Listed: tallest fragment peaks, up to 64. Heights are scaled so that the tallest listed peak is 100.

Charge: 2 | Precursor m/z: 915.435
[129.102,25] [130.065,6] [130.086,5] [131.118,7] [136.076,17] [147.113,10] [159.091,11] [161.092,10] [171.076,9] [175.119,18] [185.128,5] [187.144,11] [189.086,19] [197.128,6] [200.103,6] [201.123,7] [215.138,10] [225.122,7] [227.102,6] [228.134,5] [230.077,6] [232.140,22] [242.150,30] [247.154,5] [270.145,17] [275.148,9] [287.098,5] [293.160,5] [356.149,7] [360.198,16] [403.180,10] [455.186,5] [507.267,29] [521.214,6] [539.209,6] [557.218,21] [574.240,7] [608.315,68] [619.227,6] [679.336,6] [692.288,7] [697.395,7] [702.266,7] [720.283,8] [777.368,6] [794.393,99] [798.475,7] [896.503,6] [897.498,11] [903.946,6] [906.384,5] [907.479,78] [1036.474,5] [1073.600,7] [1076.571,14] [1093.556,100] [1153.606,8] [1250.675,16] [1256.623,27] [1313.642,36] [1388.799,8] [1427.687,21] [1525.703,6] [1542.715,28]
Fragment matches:
- y1, 175.119
- y2, 232.140
- y3, 360.198
- y4, 507.267
- y5, 608.315
- y6, 794.393
- y7, 907.479
- y8, 1093.556
- y9, 1256.623
- y10, 1313.642
- y11, 1427.687
- y12, 1542.715
- b2, 189.086
- b4, 403.180
- b9, 1036.474
- y6-NH3, 777.368
- b2-H2O, 171.076
- b3-H2O, 270.145
- b6-NH3, 557.218
- b7-NH3, 720.283
- a2, 161.092
- internal DN, 230.077
- internal DNG, 287.098
- internal NGYW, 521.214
- immonium Y, 136.076
- immonium W, 159.091
Likeliest peptide: TSVDNGYWLWTFQGR
Conf.: 99%
Elemental formula: C85H116N22O24; Theoretical neutral mass: 1828.8533 Da; Intensity explained: 69%; Bond coverage: 13 of 14; Source protein: Eukaryotic translation initiation factor 3 subunit B (A0A7M7GFP2); Organism: Nasonia vitripennis; Measured neutral mass: 1828.855 Da

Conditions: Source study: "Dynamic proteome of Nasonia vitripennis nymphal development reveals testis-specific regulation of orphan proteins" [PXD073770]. This sample is of Nasonia vitripennis origin. Proteins were proteolysed with trypsin. MS instrument: Q Exactive HF.